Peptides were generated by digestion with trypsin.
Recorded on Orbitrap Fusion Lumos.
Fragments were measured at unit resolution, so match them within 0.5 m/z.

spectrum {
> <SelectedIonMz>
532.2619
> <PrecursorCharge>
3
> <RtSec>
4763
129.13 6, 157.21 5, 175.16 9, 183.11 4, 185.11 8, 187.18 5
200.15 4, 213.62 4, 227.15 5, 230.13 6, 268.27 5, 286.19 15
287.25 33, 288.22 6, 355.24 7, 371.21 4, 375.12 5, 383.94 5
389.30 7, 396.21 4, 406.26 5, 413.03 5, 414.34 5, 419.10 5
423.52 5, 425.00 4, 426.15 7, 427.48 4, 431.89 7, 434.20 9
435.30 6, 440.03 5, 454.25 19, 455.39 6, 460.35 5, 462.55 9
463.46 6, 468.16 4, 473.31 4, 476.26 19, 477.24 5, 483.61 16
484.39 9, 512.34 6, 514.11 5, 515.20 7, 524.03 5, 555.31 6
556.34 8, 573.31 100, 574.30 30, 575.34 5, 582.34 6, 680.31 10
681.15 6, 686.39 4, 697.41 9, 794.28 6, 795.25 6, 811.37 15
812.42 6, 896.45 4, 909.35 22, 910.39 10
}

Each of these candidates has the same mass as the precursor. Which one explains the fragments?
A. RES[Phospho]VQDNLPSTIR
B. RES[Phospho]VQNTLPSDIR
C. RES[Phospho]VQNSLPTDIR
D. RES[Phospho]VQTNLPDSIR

A

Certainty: 99%
Marked peaks:
ion	m/z
a1	129.13
y1	175.16
b2	286.19
y5++	287.25
b3-H3PO4	355.24
y3	389.30
b7-H3PO4++	406.26
b4-H3PO4	454.25
y4	476.26
y4 13C	477.24
y5-NH3	556.34
y5	573.31
y5 13C	574.30
b5-H3PO4	582.34
b5	680.31
b5 13C	681.15
y6	686.39
b6-H3PO4	697.41
b6	795.25
b7-H3PO4	811.37
b7-H3PO4 13C	812.42
b7	909.35
b7 13C	910.39